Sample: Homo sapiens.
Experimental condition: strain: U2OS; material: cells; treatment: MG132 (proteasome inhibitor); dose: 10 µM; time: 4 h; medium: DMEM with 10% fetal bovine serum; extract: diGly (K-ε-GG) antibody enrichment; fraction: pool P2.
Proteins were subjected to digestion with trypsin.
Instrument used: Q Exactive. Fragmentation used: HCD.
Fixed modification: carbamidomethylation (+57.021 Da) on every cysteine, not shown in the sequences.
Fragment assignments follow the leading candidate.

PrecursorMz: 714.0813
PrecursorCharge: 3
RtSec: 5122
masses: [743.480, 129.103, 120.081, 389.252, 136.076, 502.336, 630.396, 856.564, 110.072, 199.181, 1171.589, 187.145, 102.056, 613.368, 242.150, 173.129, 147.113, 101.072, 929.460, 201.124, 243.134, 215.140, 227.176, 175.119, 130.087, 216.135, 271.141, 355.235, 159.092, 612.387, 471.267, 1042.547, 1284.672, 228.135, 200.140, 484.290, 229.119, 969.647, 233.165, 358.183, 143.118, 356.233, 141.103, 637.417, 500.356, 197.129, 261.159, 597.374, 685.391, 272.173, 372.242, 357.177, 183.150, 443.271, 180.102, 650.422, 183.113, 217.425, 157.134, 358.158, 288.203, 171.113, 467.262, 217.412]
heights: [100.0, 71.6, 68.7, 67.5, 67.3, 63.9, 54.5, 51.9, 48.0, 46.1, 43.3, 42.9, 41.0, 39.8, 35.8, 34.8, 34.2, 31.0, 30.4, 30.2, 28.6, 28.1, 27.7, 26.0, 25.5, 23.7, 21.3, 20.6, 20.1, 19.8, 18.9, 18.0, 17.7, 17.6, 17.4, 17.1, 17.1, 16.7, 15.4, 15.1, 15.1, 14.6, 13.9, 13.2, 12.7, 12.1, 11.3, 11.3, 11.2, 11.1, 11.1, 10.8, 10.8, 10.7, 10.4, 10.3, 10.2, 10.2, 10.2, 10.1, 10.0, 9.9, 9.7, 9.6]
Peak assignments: y1 at 147.113, y2 at 389.252, y3 at 502.336, y4 at 630.396, y5 at 743.480, y5++ at 372.242, y6 at 856.564, y7 at 969.647, b2 at 216.135, b6 at 685.391, b8 at 929.460, b9 at 1042.547, b10 at 1171.589, b11 at 1284.672, y1-H2O at 129.103, y1-NH3 at 130.087, y4-H2O at 612.387, y4-NH3 at 613.368, IIQ internal at 355.235, LEN internal at 357.177, QLK(+114.04) internal at 484.290, IQLK(+114.04) internal at 597.374, Imm-Q at 101.072, Imm-E at 102.056
Ranked matches:
#1 SKLENLEDLEIIIQLK(+114.04)K | 99%
PTMs: a diglycine remnant of ubiquitin on K16
Chemical formula: C95H166N24O31
Monoisotopic mass: 2139.2151 Da
Intensity explained: 49%
Cleavages seen: 11 of 16
Protein's organism: Homo sapiens